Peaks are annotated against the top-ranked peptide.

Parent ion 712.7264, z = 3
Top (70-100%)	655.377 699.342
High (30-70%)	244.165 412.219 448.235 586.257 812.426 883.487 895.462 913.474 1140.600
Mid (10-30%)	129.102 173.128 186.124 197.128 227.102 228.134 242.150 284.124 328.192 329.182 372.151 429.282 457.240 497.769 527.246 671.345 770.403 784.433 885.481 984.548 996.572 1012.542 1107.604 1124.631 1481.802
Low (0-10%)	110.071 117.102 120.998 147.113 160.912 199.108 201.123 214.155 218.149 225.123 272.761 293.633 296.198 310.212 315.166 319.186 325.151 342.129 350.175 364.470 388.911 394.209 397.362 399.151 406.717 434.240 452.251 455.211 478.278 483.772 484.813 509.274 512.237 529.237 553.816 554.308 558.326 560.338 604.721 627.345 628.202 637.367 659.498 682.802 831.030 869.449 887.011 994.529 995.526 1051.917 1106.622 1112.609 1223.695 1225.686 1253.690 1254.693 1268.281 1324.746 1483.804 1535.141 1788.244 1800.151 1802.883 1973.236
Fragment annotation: 147.113: y1; 244.165: y2; 429.282: y4; 558.326: y5; 655.377: y6; 328.192: y6++; 770.403: y7; 883.487: y8; 996.572: y9; 1124.631: y10; 1223.695: y11; 1324.746: y12; 529.237: b5; 586.257: b6; 293.633: b6++; 699.342: b7; 350.175: b7++; 812.426: b8; 406.717: b8++; 913.474: b9; 457.240: b9++; 1012.542: b10; 1140.600: b11; 1253.690: b12; 627.345: b12++; 1481.802: b14; 995.526: b19++; 129.102: y1-H2O; 637.367: y6-H2O; 319.186: y6-H2O++; 1106.622: y10-H2O; 1107.604: y10-NH3; 553.816: y10-H2O++; 554.308: y10-NH3++; 895.462: b9-H2O; 448.235: b9-H2O++; 994.529: b10-H2O; 497.769: b10-H2O++; 671.345: a7; 784.433: a8; 885.481: a9; 984.548: a10; 1112.609: a11; 1225.686: a12; 173.128: int(TV-CO); 186.124: int(GK); 199.108: int(PE-CO); 201.123: int(TV); 214.155: int(QI-CO); 227.102: int(PE); 228.134: int(VQ); 242.150: int(QI); 284.124: int(PEG); 315.166: int(EGK); 329.182: int(TVQ); 342.129: int(DPE); 399.151: int(DPEG); 412.219: int(PEGK); 455.211: int(LDPE); 509.274: int(PEGKP); 1254.693: b12 iso1
Potential peptides: {"RDAGEGLLTVQILDPEGKPK": "confident"}
Modified residues: none; Chemical formula: C93H158N26O31; Monoisotopic mass: 2135.1586 Da; Share of listed intensity explained: 85%; Species: Homo sapiens; Observed mass: 2135.157 Da

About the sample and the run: The biological material was derived from Homo sapiens. Sample conditions: clinical group: histologically normal; time: adult; material: colon; extract: basic reversed-phase peptide fractionation; method: basic reversed-phase fractionation, LTQ Orbitrap Elite; fraction: 13. MS2 fragmentation method: HCD.